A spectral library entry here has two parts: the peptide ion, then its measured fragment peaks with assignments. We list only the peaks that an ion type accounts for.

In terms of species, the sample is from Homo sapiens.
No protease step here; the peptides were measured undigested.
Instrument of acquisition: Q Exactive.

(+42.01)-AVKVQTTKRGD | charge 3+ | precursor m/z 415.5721
213.124	35 b2+
228.171	92 int VK
347.169	35 y3+
394.211	40 y7-H2O++
394.701	47 y7-NH3++
403.213	69 y7++
440.285	44 b4+
443.739	42 y8-H2O++
475.262	261 y4+
508.285	41 y9-NH3++
557.824	44 y10-NH3++
568.346	73 b5+
576.308	214 y5+
677.355	376 y6+
788.392	88 y7-NH3+
805.416	249 y7+
904.487	717 y8+
1014.560	112 y9-H2O+
1032.578	999 y9+
1131.642	581 y10+
Estimated confidence: 0.99

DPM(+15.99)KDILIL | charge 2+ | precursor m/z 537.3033
132.102	132 y1+
185.092	20 a2+
227.176	28 y2-H2O+
229.118	10 int DI
245.096	16 int PM(+15.99)
245.186	166 y2+
276.137	13 int M(+15.99)K
342.111	18 b3-H2O+
342.202	26 int DIL
358.666	18 b6++
360.123	31 b3+
373.189	36 int PM(+15.99)K
424.220	14 b4-CH4SO+
470.208	12 b4-H2O+
470.298	33 int KDIL
488.217	87 b4+
504.248	24 int M(+15.99)KDI
539.246	11 b5-CH4SO+
585.236	50 b5-H2O+
601.302	103 int PM(+15.99)KDI
603.245	137 b5+
652.330	60 b6-CH4SO+
688.333	137 a6+
698.313	64 b6-H2O+
714.384	190 int PM(+15.99)KDIL
716.327	552 b6+
765.413	254 b7-CH4SO+
801.414	234 a7+
811.403	71 b7-H2O+
829.411	999 b7+
861.507	11 y7+
878.497	68 b8-CH4SO+
914.503	12 a8+
942.495	89 b8+
958.561	16 y8+
Estimated confidence: 0.99

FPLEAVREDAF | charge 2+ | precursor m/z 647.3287
120.081	633 immonium F
166.086	95 y1+
183.149	206 int PL-CO
211.145	130 int PL
217.133	356 a2+
245.128	382 b2+
340.187	85 int PLE
637.294	94 y5+
736.362	152 y6+
807.399	501 y7+
918.434	91 y8-H2O+
936.444	835 y8+
1049.527	999 y9+
1057.531	64 b9+
1146.578	612 y10+
Estimated confidence: 0.99

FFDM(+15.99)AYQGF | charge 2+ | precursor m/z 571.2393
136.076	595 immonium Y
166.086	999 y1+
223.107	546 y2+
267.149	116 a2+
295.143	33 b2+
333.156	133 y3-H2O+
334.106	173 int DM(+15.99)A
334.141	49 y3-NH3+
351.168	42 y3+
382.145	54 int M(+15.99)AY
481.173	155 int FDM(+15.99)A
557.206	172 b4+
564.245	168 b5-CH4SO+
600.248	205 a5+
610.230	36 b5-H2O+
628.246	326 b5+
727.308	147 b6-CH4SO+
763.313	92 a6+
773.297	34 b6-H2O+
791.310	98 b6+
855.369	45 b7-CH4SO+
912.383	35 b8-CH4SO+
Estimated confidence: 0.99

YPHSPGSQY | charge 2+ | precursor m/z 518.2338
136.076	999 immonium Y
182.081	630 y1+
233.129	45 a2+
242.114	51 int SPG
261.124	44 b2+
292.128	185 y2-H2O+
293.112	414 y2-NH3+
322.151	96 int PHS
354.658	69 b7-H2O++
370.173	80 int PGSQ
379.172	168 int HSPG
398.181	127 b3+
419.181	72 b8-NH3++
476.224	120 int PHSPG
485.214	296 b4+
534.221	44 y5-NH3+
551.245	92 y5+
563.260	79 int PHSPGS
621.276	90 b6-H2O+
639.290	247 b6+
708.310	449 b7-H2O+
726.321	198 b7+
757.321	54 y7-H2O+
826.382	45 a8+
836.364	223 b8-H2O+
854.378	278 b8+
Estimated confidence: 0.99